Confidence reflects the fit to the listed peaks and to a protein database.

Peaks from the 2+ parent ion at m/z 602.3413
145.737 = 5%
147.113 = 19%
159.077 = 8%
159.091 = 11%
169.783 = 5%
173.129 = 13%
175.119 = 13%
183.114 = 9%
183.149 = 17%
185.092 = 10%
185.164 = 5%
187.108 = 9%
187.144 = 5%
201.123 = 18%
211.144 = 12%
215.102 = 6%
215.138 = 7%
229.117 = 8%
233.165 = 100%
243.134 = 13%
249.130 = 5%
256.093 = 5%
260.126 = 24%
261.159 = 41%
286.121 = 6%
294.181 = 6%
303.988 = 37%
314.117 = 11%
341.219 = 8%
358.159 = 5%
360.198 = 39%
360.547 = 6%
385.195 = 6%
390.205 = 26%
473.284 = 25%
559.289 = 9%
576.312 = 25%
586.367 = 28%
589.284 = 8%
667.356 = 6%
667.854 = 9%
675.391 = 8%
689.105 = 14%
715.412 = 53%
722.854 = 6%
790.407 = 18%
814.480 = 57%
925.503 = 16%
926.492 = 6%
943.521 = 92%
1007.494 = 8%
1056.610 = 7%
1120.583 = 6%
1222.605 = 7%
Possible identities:
- FLEVELLGQR, 99%
Mods: none; Formula: C55H90N14O16; From protein: SWI/SNF related, matrix associated, actin dependent regulator of chromatin, subfamily a, member 1 (SMARCA1, A0AAA9T5D6); Location: 601-610; Taxon: Bos taurus; Observed mass: 1202.668 Da; Order taken from the database: G8-Q9
What each peak is:
a2+: 233.165
y8+: 943.521
y7+: 814.480
y6+: 715.412
b2+: 261.159
y3+: 360.198
y5+: 586.367
b3+: 390.205
y4+: 473.284
int. EV-CO: 201.123
y8-H2O+: 925.503
int. LE: 243.134
y1+: 175.119
int. EV: 229.117
int. LE-CO: 215.138
y9+: 1056.610
y8-NH3+: 926.492
int. EVE: 358.159

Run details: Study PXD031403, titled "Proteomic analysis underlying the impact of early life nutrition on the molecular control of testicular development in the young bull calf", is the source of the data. The sample was obtained from Bos taurus. Proteolysis: trypsin. The peptide ions were fragmented by HCD; the mass spectrometer was Q Exactive.